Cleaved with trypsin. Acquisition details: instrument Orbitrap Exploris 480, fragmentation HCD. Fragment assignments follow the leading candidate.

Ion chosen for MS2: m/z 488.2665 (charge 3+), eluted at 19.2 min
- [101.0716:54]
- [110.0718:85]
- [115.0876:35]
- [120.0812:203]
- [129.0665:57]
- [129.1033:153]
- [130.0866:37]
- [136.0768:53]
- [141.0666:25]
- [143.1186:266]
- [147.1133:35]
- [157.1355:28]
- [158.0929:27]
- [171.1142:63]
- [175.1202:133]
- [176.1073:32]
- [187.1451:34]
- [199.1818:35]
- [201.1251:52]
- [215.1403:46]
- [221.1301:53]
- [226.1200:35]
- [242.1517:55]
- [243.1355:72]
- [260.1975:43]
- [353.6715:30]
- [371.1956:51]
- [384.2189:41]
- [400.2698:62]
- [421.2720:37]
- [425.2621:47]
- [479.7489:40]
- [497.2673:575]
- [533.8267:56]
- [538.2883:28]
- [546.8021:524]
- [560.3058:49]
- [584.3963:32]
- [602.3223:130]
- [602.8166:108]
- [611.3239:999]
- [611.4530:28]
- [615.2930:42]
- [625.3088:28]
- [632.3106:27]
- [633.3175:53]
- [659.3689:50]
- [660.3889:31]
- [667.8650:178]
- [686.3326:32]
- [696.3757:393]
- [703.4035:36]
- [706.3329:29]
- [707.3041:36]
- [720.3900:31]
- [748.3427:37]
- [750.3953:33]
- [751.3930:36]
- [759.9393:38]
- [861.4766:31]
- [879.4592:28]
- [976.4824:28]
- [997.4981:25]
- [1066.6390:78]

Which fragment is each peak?
611.32 y5+ | 497.27 y8++ | 546.80 y9++ | 696.38 y12++ | 143.12 GI-CO internal | 667.87 y11++ | 175.12 y1+ | 602.32 y10-H2O++ | 110.07 immonium H | 243.14 IE internal | 171.11 GI internal | 129.07 b2+ | 242.15 b3+ | 101.07 a2+ | 371.20 b4+ | 425.26 y3+ | 215.14 IE-CO internal | 384.22 y6++ | 706.33 PERGEH internal | 538.29 y9-NH3++ | 158.09 y1-NH3+

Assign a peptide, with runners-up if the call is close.
AGIEVPERGEHIR
Confidence in the match: firm, 99%

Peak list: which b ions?
b2, b3 and b4.

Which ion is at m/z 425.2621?
You are looking at y3+ at m/z 425.2621, which corresponds to the last 3 residues (HIR), charge 1+.